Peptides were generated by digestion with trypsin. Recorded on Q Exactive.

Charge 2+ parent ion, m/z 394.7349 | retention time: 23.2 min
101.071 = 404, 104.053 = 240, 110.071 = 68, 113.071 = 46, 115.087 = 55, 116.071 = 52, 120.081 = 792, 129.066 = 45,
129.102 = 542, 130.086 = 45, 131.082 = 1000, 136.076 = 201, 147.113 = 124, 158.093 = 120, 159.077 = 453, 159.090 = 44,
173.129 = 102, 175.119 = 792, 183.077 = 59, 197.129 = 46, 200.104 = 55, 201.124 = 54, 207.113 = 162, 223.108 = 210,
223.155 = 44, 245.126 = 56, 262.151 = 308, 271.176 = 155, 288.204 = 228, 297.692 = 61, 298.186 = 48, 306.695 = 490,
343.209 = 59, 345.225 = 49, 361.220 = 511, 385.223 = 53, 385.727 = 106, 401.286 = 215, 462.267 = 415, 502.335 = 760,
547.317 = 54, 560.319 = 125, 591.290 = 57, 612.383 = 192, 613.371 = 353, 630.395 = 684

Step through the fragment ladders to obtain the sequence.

Precursor at m/z 394.7349 and 2+, hence neutral mass 787.455 Da.

y ladder as read from the C-terminus, with water plus a proton (19.018) as the base:
y1 175.119: +156.101 = R
y2 288.204: +113.085 = L/I
y3 401.286: +113.082 = L/I
y4 502.335: +101.049 = T
y5 630.395: +128.060 = Q
What remains between the final y ion and the whole peptide (MH+)? 158.07 = maybe A + S, or G + T; order not shown

Reading, N- to C-terminus: (158.07 Da)QTLLR (unresolved stretches are given as masses). Any L could be I.

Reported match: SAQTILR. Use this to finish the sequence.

- SA: calculated 158.069, observed 158.07
Its calculated mass is 787.455 Da, and the precursor gives 787.455.

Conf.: 0.98
What each peak is: 101.07: immonium Q, 131.08: a2, 158.09: y1-NH3, 159.08: b2, 175.12: y1, 200.10: internal-AQ, 271.18: y2-NH3, 288.20: y2, 306.70: y5-H2O++, 385.73: precursor-H2O++, 401.29: y3, 502.34: y4, 612.38: y5-H2O, 613.37: y5-NH3, 630.40: y5